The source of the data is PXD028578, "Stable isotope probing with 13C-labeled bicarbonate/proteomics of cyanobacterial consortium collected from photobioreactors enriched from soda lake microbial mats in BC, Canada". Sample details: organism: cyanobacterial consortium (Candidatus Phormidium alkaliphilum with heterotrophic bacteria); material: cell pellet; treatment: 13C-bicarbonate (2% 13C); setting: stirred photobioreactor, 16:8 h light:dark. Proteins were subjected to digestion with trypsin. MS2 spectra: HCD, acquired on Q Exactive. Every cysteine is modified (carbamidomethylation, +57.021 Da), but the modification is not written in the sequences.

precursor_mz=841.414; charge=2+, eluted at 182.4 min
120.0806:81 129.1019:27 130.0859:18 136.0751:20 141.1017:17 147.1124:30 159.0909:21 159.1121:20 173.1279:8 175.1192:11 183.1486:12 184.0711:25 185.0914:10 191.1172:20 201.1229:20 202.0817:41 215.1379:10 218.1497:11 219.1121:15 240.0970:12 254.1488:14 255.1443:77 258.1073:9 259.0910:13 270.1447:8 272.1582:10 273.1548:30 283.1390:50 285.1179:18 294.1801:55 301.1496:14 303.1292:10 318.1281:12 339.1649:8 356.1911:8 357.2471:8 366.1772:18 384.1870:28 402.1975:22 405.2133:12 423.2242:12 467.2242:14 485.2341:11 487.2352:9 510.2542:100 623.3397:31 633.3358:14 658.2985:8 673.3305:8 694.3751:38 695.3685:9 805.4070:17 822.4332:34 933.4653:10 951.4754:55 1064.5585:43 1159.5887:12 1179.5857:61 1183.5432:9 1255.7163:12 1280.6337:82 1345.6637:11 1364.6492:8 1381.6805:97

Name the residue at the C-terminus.
K (lysine).

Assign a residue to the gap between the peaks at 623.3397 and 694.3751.
The spacing of 71.0354 matches alanine (A), whose residue mass is 71.0371.

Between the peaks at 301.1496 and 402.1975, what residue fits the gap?
They sit 101.0479 apart, and that matches threonine (T) (residue mass 101.0477).

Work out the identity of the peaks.
147.1124 → y1+ +K
294.1801 → y2+ +F
423.2242 → y3+ +E
510.2542 → y4+ +S
623.3397 → y5+ +I
694.3751 → y6+ +A
822.4332 → y7+ +Q
951.4754 → y8+ +E
1064.5585 → y9+ +L
1179.5857 → y10+ +D
1280.6337 → y11+ +T
1381.6805 → y12+ +T
202.0817 → b3+ +GGS
301.1496 → b4+ +V
402.1975 → b5+ +T
129.1019 → y1-H2O+
130.0859 → y1-NH3+
405.2133 → y3-H2O+
805.4070 → y7-NH3+
933.4653 → y8-H2O+
1364.6492 → y12-NH3+
184.0711 → b3-H2O+
283.1390 → b4-H2O+
384.1870 → b5-H2O+
485.2341 → b6-H2O+
273.1548 → a4+
173.1279 → VT-CO internal
201.1229 → VT internal
240.0970 → EQ-H2O internal
254.1488 → AIS-H2O internal
258.1073 → EQ internal
272.1582 → AIS internal
318.1281 → TTD internal
120.0806 → imm. F

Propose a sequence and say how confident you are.
GGSVTTDLEQAISEFK
Confidence: secure, 99%
Other contenders: none close

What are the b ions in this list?
b3, b4 and b5.